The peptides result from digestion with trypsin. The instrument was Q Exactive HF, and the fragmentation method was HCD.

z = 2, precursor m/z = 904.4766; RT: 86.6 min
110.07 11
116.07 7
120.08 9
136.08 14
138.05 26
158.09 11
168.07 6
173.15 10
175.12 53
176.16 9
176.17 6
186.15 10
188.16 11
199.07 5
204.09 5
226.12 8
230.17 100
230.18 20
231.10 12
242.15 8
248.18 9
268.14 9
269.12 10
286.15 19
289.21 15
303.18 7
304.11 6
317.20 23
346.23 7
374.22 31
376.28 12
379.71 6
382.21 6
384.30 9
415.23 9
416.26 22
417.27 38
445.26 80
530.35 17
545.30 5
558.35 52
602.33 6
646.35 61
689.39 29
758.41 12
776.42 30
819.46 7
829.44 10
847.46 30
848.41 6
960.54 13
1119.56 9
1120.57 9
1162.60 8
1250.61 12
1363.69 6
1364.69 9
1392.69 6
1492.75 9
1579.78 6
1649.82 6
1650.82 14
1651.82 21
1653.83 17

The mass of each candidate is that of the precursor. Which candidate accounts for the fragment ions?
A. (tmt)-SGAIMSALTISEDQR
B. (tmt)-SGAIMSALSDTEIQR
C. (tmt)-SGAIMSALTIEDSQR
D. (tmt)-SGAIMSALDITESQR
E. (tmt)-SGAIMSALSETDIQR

B
Number of matched b and y ions: 14 for A, 19 for B, 14 for C, 14 for D and 16 for E.

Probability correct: 0.99
Explained peaks: 158.09 [y1-17], 175.12 [y1], 230.17 [cleaved tag], 231.10 [TE internal], 242.15 [IQ internal], 286.15 [y2-17], 289.21 [a1], 303.18 [y2], 304.11 [SDT internal], 317.20 [b1], 346.23 [a2], 374.22 [b2], 416.26 [y3], 417.27 [a3], 445.26 [b3], 530.35 [a4], 545.30 [y4], 558.35 [b4], 646.35 [y5], 689.39 [b5], 758.41 [b6-18], 776.42 [b6], 819.46 [a7], 829.44 [b7-18], 847.46 [b7], 848.41 [y7], 960.54 [b8], 1119.56 [y10], 1120.57 [y10 M+1], 1162.60 [b10], 1250.61 [y11], 1363.69 [y12], 1364.69 [a12], 1392.69 [b12]